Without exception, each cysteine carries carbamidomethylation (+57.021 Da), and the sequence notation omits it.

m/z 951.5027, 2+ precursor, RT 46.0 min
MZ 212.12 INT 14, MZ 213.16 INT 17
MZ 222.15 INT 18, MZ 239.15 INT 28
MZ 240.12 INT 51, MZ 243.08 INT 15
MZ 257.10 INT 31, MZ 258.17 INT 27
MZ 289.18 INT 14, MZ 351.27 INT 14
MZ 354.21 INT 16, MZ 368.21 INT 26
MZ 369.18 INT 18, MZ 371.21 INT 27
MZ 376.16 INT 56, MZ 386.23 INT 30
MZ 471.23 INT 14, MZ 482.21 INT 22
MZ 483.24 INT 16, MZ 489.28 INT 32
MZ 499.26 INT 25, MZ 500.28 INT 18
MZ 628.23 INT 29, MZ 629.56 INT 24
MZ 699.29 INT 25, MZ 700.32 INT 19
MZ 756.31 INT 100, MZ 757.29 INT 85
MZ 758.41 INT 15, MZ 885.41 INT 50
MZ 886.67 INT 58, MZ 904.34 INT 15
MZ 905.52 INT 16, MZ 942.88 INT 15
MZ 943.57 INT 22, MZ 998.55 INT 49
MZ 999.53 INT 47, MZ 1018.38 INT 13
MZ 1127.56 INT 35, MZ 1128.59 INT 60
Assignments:
y2	289.18
y3	376.16
y4	489.28
y6	699.29
y7	756.31
y8	885.41
y9	998.55
y10	1127.56
b2	257.10
b3	386.23
b4	499.26
b5	628.23
b7	904.34
b2-18	239.15
b2-17	240.12
b3-18	368.21
b4-17	482.21
b9-18	1128.59
a4 or y4-18	471.23
Interpretation: KQELEFELEGPIISNR
Assignment confidence: 99%
Calculated mass: 1900.9894 Da; Precursor mass error: +0.7 ppm; Intensity explained: 57%; Bond coverage: 12 of 15; Organism: Bacillus subtilis; Precursor neutral mass: 1900.991 Da; Order taken from the database: K1-Q2, P11-I12, N15-R16

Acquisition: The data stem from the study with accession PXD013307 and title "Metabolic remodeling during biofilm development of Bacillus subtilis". The sample comes from Bacillus subtilis subsp. subtilis NCIB 3610 = ATCC 6051 = DSM 10. The sample: strain: NCIB 3610; material: pellicle biofilm cells; time: 28 h. The proteins had been digested by trypsin. Peptides were fragmented with HCD. The fragment scans are low resolution (about ±0.5 m/z).